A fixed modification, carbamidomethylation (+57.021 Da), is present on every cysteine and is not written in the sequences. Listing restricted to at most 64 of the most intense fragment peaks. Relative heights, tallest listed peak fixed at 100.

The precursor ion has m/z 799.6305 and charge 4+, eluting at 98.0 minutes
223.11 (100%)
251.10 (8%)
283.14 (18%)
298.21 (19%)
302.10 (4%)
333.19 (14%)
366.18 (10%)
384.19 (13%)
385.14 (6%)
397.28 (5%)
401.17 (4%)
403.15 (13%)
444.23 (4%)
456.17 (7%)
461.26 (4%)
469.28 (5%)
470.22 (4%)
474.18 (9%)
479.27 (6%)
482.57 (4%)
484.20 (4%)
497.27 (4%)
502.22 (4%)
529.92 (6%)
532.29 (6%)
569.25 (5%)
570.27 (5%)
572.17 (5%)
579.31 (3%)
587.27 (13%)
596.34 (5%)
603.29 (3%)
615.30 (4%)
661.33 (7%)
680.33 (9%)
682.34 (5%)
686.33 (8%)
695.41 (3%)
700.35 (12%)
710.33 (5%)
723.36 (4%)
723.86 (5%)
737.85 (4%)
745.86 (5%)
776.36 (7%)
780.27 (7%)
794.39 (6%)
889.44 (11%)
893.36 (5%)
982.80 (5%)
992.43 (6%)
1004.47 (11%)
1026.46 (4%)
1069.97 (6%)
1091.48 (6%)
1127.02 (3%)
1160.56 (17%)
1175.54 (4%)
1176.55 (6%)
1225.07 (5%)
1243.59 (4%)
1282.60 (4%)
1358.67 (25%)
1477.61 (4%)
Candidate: SYPANTIVVLHACCHNPTGVDLDEAQWK
ID confidence: 90%
Modifications: only the fixed ones
Molecular formula: C139H211N39O44S2
Calculated mass: 3194.4914 Da
Share of listed intensity explained: 51%
From protein: Aminotransferase (tyrB, Q1LPM2)
Organism: Cupriavidus metallidurans
Observed mass: 3194.493 Da
Residues the ladder does not order: S1-Y2, P3-I7, V9-N16, P17-T18, G19-V20, W27-K28
Identified fragments: 333.19 -> y2; 461.26 -> y3; 532.29 -> y4; 661.33 -> y5; 776.36 -> y6; 889.44 -> y7; 1004.47 -> y8; 1160.56 -> y10; 1358.67 -> y12; 1175.54 -> y20^2; 1225.07 -> y21^2; 251.10 -> b2; 444.23 -> y3-NH3; 1243.59 -> y11-H2O; 992.43 -> y17-NH3^2; 223.11 -> a2; 283.14 -> int PAN; 384.19 -> int PANT; 497.27 -> int PANTI; 572.17 -> int CCHN; 596.34 -> int PANTIV

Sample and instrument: Sample organism: Cupriavidus metallidurans CH34. Experimental condition: medium: Tris-buffered mineral salt medium with sodium gluconate. The protease here was trypsin. Setup: Orbitrap Exploris 480, HCD.